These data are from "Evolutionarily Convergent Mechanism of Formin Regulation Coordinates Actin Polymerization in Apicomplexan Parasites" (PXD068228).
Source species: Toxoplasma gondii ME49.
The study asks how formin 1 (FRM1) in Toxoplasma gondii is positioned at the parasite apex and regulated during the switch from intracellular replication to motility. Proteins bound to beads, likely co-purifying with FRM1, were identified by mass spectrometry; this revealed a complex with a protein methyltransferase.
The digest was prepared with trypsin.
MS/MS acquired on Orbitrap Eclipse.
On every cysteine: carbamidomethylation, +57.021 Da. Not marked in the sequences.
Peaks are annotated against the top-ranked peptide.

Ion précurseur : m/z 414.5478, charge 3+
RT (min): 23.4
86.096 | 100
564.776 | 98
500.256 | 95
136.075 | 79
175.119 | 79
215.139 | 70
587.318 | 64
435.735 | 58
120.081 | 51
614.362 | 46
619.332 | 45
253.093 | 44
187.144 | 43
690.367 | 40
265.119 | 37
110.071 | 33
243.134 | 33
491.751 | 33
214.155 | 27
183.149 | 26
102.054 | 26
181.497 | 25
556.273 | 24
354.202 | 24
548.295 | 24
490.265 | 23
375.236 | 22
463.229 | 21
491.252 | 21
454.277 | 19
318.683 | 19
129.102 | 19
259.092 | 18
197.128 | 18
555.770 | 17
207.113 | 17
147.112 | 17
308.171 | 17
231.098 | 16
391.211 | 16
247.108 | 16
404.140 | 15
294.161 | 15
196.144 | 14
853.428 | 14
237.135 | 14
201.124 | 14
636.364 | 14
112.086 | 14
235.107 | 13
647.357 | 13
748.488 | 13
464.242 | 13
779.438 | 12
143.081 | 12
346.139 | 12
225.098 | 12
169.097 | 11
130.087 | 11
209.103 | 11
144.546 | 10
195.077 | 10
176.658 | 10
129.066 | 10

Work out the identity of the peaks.
175.119	y1
636.364	y5
318.683	y5^2
354.202	y6^2
435.735	y7^2
500.256	y8^2
564.776	y9^2
243.134	b2
548.295	y4-17
619.332	y5-17
690.367	y6-17
853.428	y7-17
491.252	y8-18^2
555.770	y9-18^2
215.139	a2
143.081	internal-AA
207.113	internal-YA-28
231.098	internal-EE-28
235.107	internal-YA
259.092	internal-EE
391.211	internal-AYR
86.096	L/I immonium
102.054	E immonium
112.086	R-17 immonium
136.075	Y immonium
556.273	y9-18^2 isotope

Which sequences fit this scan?
LEEYAAAYRR
Estimated probability: 0.99

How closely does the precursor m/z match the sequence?
Calc. m/z 414.5473, error +1.2 ppm.

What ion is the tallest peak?
It is L/I immonium at m/z 86.096: the immonium ion of leucine or isoleucine.

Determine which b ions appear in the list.
b2.